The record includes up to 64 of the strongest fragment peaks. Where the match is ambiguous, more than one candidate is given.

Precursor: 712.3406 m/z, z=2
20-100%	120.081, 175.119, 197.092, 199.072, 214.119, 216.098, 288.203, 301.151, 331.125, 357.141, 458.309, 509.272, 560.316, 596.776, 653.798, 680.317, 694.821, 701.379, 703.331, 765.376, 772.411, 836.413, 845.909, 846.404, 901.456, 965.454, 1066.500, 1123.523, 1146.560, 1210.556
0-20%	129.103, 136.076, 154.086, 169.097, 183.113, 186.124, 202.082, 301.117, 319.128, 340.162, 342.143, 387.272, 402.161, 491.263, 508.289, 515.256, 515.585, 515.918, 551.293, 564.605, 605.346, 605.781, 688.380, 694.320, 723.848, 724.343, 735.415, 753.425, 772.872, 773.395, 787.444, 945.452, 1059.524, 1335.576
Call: VNSGTEAC[+57.0215]M[+15.9949]AVLR
Estimated probability: 0.99
Competing matches: none close
Mods: carbamidomethylation on C8 and oxidation on M9 | Molecular formula: C56H98N18O21S2 | Calculated mass: 1422.6595 Da | Error: +5.0 ppm | Matched intensity: 55% | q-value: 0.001 | Neutral mass: 1422.667 Da | Stretches of unproven order: V1-N2
Ion assignments: 175.119 y_1 | 186.124 a_2 | 197.092 b_2-NH3 | 202.082 internal NS | 214.119 b_2 | 288.203 y_2 | 301.151 b_3 | 340.162 b_4-H2O | 387.272 y_3 | 458.309 y_4 | 596.776 y_11-H2O^2 | 605.346 y_5 | 605.781 y_11^2 | 653.798 y_12-H2O^2 | 701.379 y_6-CH4SO | 703.331 p-H2O^2 | 765.376 y_6 | 772.411 y_7-CH4SO | 836.413 y_7 | 901.456 y_8-CH4SO | 965.454 y_8 | 1059.524 y_10-CH4SO | 1066.500 y_9 | 1123.523 y_10 | 1146.560 y_11-CH4SO | 1210.556 y_11

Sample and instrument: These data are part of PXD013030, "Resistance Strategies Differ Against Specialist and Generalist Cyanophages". The proteins underwent trypsin digestion. Fragment spectra were generated by HCD and measured on Q Exactive.